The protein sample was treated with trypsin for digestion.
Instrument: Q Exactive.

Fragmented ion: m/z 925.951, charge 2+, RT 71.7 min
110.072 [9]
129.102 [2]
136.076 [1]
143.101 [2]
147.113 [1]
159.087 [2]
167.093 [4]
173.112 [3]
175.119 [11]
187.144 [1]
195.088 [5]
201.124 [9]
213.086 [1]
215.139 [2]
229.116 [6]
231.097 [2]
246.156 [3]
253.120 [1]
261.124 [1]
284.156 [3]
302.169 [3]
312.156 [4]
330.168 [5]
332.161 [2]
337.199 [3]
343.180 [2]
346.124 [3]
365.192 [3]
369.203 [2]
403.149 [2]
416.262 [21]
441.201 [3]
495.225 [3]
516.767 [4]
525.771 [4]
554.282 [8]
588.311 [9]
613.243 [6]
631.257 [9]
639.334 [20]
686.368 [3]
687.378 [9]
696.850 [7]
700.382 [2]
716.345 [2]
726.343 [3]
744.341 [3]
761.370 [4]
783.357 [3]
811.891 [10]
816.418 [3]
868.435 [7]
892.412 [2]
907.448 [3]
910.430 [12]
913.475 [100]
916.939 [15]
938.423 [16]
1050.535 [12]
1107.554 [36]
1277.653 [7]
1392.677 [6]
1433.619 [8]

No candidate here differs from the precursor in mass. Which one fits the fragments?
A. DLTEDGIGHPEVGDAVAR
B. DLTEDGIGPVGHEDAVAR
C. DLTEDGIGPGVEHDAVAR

A = DLTEDGIGHPEVGDAVAR. Matching the b and y ions to the spectrum gives 23 for A, 18 for B and 18 for C.

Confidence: confident, 99%
Marked peaks:
| m/z | ion |
|---|---|
| 913.48 | y9 |
| 1107.55 | y11 |
| 416.26 | y4 |
| 639.33 | y13^2 |
| 938.42 | b9 |
| 916.94 | prec-H2O^2 |
| 1050.54 | y10 |
| 910.43 | a9 |
| 175.12 | y1 |
| 811.89 | y16^2 |
| 687.38 | y7 |
| 201.12 | a2 |
| 110.07 | immonium H |
| 631.26 | b6 |
| 588.31 | y6 |
| 554.28 | y11^2 |
| 696.85 | y14^2 |
| 1277.65 | y13 |
| 868.44 | y17^2 |
| 1392.68 | y14 |
| 229.12 | b2 |
| 613.24 | b6-H2O |
| 330.17 | b3 |
| 195.09 | GH internal |
| 167.09 | GH-CO internal |
| 525.77 | y10^2 |
| 761.37 | y15^2 |
| 312.16 | b3-H2O |
| 516.77 | y10-H2O^2 |
| 365.19 | GIGH internal |
| 246.16 | y2 |
| 346.12 | TED internal |
| 816.42 | y8 |
| 783.36 | b8-H2O |
| 441.20 | b4-H2O |
| 302.17 | a3 |
| 744.34 | b7 |
| 403.15 | TEDG internal |
| 716.35 | a7 |
| 231.10 | TE internal |
| 215.14 | LT internal |
| 187.14 | LT-CO internal |
| 213.09 | TE-H2O internal |